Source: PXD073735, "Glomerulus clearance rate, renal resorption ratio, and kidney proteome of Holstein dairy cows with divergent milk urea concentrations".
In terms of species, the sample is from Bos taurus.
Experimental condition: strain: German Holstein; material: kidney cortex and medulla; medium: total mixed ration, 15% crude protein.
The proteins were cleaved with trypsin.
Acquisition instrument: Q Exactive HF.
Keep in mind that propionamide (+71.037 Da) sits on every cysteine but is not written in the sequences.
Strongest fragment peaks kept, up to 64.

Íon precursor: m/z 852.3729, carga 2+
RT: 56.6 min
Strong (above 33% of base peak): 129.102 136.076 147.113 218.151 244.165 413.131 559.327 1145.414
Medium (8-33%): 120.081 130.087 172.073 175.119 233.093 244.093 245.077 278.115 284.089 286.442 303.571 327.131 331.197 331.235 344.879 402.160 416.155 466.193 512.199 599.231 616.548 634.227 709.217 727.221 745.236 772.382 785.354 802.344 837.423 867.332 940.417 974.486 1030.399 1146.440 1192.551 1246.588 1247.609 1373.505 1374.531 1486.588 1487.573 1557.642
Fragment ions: y(1) = 147.113, y(2) = 218.151, y(3) = 331.235, y(5) = 559.327, y(7) = 837.423, y(8) = 974.486, y(10) = 1192.551, b(3) = 284.089, b(4) = 413.131, b(5) = 512.199, b(6) = 599.231, b(8) = 867.332, b(9) = 1030.399, b(10) = 1145.414, b(12) = 1373.505, b(13) = 1486.588, b(14) = 1557.642, y(1)-H2O = 129.102, y(1)-NH3 = 130.087, int DE = 245.077, int HYD = 416.155, imm. Y = 136.076
Matches: {"[-17.0265]-QGDEVSMHYDPMIAK": "high"}
Molecular formula: C73H110N18O25S2 | Theoretical neutral mass: 1702.7331 Da | Precursor error: -1.1 ppm | Explained intensity: 58% | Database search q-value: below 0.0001 | Order not fixed by the main ion series: Q1-D3, P11-M12